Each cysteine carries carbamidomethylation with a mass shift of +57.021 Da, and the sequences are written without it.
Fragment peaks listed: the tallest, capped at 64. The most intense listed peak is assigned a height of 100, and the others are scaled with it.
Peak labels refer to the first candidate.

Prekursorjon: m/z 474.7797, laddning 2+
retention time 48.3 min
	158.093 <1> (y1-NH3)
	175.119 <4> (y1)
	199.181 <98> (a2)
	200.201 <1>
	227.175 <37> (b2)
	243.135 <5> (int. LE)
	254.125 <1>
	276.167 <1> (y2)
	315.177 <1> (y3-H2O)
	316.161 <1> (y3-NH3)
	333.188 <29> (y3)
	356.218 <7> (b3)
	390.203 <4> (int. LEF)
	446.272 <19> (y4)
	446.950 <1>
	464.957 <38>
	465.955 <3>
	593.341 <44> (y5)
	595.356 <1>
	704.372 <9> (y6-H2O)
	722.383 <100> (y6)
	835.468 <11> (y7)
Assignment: LLEFLGTR (confidence 99%)
Molecular formula: C44H73N11O12 | Calculated mass: 947.5440 Da | Intensity explained: 89% | Bond coverage: 7 of 7 | Protein: HCLS1-binding protein 3 (HS1BP3, Q53T59) | Position in protein: 131-138 | Species: Homo sapiens | Order not shown by the fragments: none

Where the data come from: The sample was prepared from Homo sapiens. Ions fragmented via HCD.